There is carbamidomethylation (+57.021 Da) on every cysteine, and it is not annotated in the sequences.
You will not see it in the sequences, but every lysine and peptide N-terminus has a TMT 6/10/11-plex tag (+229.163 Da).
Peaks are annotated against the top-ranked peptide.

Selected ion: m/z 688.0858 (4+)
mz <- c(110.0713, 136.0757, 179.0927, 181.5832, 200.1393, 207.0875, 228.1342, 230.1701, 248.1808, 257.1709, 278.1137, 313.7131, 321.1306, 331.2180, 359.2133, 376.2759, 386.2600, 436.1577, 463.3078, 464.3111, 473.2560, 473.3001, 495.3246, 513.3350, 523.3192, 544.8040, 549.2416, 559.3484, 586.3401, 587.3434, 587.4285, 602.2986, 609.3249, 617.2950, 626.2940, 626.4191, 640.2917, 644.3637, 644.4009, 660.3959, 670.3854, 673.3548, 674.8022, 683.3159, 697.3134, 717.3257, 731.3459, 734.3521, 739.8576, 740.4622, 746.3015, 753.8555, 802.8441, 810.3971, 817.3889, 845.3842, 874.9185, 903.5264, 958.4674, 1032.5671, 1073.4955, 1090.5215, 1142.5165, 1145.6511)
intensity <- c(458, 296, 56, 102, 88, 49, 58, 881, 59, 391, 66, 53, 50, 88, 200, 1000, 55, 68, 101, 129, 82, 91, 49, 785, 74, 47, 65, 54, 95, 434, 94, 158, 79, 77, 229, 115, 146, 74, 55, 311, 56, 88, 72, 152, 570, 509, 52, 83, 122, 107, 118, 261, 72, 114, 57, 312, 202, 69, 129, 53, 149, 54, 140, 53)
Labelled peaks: y1 at 376.2759 | y2 at 513.3350 | y2²⁺ at 257.1709 | y3 at 626.4191 | y3²⁺ at 313.7131 | y4 at 740.4622 | y5 at 903.5264 | y6 at 1032.5671 | y7 at 1145.6511 | b1 at 359.2133 | b2 at 473.2560 | b3 at 602.2986 | b4 at 717.3257 | b5 at 845.3842 | b6 at 958.4674 | b7 at 1073.4955 | b10²⁺ at 746.3015 | b11²⁺ at 802.8441 | y2-H2O at 495.3246 | b8-H3PO4 at 1142.5165 | b9-H3PO4²⁺ at 640.2917 | b10-H3PO4²⁺ at 697.3134 | b11-H3PO4²⁺ at 753.8555 | b12-H3PO4²⁺ at 810.3971 | b13-H3PO4²⁺ at 874.9185 | a1 at 331.2180 | a5 at 817.3889 | int NI-CO at 200.1393 | int NI at 228.1342 | int YN at 278.1137 | immonium H at 110.0713 | immonium Y at 136.0757 | intact tag at 230.1701
Shortlist:
1. ENEDQLDS[Phospho]HNILEYNIHK (0.99)
Elemental formula: C110[13C]8H184N29[15N]2O42P; Calculated mass: 2748.3162 Da; Protein: Malaria antigen (PF3D7_1325400, Q8IE65); Residues: 342-359; Precursor neutral mass: 2748.314 Da; Order not shown by the fragments: S8-N10

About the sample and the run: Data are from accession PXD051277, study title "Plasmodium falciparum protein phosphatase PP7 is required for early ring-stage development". The sample material stems from Plasmodium falciparum 3D7. Proteolysis: trypsin. Instrument used: Orbitrap Eclipse. Fragmentation used: HCD.